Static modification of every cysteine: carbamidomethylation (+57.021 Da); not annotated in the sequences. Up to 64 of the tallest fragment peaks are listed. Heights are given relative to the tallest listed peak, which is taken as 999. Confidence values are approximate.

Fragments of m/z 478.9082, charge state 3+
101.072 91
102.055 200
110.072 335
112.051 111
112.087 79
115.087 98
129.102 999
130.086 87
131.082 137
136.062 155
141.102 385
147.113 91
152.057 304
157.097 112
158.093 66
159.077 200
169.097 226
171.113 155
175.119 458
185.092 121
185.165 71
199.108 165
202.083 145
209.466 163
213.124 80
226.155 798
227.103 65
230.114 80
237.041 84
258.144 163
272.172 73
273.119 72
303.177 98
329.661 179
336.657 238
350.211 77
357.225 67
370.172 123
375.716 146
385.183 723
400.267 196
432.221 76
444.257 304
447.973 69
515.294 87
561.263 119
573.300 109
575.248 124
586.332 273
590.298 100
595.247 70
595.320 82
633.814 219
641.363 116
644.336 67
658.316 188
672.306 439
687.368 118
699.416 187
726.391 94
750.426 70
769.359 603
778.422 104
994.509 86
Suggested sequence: APSGGAPKPPGGGNDR
Certainty: firm
Elemental formula: C59H95N21O21 | Calculated monoisotopic mass: 1433.7011 Da | Intensity explained: 34% | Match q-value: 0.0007 | Stretches of unproven order: A1-P2, P7-K8, G11-D15
Peak identities: 112.087 imm(R-NH3), 141.102 a2, 158.093 y1-NH3, 169.097 b2, 175.119 y1, 202.083 SGG internal, 273.119 y2-NH3, 336.657 y7++, 370.172 b5, 385.183 y8++, 575.248 y6, 590.298 y13++, 633.814 y14++, 672.306 y7, 769.359 y8, 994.509 y10

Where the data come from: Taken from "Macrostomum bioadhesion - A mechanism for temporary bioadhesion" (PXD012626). The sample analysed here came from Macrostomum lignano. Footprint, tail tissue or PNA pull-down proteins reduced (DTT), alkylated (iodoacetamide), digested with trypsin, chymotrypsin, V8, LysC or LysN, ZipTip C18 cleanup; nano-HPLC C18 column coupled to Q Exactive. Sample conditions: strain: DV1. Digestion was done with trypsin. Acquired on Q Exactive with HCD.